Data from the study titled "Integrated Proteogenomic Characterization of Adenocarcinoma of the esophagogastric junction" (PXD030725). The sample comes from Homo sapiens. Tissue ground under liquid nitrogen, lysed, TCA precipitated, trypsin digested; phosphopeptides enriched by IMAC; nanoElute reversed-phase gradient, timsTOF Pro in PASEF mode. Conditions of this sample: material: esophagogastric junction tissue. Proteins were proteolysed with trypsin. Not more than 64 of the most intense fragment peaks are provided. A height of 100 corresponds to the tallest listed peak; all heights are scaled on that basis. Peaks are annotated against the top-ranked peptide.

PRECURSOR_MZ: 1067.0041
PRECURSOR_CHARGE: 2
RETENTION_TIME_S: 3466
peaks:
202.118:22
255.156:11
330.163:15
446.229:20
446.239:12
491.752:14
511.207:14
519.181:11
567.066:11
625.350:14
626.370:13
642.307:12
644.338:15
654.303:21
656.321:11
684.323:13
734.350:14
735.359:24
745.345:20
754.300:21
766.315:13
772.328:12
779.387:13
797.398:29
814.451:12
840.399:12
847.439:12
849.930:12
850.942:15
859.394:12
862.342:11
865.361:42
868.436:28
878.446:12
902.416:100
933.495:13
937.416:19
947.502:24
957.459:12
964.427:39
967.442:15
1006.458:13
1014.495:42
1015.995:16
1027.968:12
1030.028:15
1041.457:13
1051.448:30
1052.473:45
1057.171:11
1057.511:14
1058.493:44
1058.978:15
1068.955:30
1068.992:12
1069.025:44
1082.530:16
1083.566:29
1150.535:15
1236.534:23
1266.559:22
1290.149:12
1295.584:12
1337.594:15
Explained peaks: y4 (446.23) | y7 (865.36) | y8 (964.43) | y10 (1150.54) | y16++ (902.42) | b3 (330.16) | b7 (797.40) | b8 (868.44) | b10 (1082.53) | b7-H2O (779.39) | int PQEIAD (654.30)
ID: SLEPQEIADVSVQMC(+57.02)SPSR
Probability correct: 99%
Mods: carbamidomethylation on C15 | Elemental formula: C87H145N25O33S2 | Monoisotopic mass: 2131.9878 Da | Precursor mass error: +2.7 ppm | Backbone bonds with an ion: 8 of 18 | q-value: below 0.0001 | Measured neutral mass: 2131.994 Da